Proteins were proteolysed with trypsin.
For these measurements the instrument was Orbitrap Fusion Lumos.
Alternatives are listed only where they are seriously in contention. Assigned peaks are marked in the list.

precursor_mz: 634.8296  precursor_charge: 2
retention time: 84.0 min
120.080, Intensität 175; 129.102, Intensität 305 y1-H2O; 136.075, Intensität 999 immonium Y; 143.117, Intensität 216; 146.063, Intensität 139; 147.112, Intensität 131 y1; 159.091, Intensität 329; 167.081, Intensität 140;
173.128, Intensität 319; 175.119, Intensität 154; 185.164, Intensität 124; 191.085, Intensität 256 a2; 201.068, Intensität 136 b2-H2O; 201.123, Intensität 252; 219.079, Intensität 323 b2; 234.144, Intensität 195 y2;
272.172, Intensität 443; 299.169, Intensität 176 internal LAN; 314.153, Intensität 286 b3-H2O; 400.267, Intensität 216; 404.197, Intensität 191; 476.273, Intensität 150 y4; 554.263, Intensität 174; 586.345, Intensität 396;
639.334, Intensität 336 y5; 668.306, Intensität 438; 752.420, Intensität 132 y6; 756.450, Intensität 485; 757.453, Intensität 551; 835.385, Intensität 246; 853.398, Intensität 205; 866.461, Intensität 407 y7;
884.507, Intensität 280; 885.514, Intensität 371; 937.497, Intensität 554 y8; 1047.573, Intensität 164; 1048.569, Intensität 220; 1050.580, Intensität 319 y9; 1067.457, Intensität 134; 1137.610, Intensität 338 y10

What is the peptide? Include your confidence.
MSLANIYLESK
Confidence in the match: 0.99

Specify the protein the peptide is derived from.
Integral membrane protein GPR137B (GPR137B, O60478), residues 219 to 229.

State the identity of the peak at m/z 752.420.
m/z 752.420 corresponds to y6, i.e. the last 6 residues (IYLESK), charge 1+.

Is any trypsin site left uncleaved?
It has none.